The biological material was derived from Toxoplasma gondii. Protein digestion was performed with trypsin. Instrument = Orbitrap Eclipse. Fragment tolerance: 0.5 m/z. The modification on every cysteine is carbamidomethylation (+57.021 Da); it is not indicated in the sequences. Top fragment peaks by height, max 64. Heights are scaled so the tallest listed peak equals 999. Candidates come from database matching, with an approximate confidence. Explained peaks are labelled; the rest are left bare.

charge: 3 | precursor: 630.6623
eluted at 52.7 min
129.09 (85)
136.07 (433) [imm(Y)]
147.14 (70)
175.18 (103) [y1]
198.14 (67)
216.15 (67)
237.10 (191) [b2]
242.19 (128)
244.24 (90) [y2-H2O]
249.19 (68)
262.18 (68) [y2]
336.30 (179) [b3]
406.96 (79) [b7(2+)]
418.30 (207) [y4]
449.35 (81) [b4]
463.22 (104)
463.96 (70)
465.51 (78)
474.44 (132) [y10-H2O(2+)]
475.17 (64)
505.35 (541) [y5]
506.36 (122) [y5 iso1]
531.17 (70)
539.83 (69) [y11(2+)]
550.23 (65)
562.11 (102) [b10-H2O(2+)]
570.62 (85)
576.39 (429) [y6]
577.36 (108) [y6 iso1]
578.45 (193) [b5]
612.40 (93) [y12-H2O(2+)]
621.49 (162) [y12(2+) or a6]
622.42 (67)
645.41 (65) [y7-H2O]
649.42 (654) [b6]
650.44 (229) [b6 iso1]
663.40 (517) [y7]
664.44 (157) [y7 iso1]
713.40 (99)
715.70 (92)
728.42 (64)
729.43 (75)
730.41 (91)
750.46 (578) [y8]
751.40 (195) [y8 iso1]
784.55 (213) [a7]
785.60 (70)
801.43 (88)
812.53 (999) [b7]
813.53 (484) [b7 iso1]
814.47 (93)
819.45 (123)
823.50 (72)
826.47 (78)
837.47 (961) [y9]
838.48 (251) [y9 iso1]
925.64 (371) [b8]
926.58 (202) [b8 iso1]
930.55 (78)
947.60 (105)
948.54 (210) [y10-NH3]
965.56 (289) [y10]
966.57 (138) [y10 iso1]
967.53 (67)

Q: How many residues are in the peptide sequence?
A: It contains 18 residues.

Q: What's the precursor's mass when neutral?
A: Computed: 1888.965 Da. Method: (m/z − 1.00728) × 3.

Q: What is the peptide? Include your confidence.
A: VHVLEAYLQSSSASGVSR - secure, 99%

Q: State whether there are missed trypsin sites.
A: No missed cleavages.

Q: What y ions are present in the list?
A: y1, y2, y4, y5, y6, y7, y8, y9, y10 and y11.

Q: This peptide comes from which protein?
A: Uncharacterized protein (TGME49_234270, S8GEH3), residues 1025 to 1042.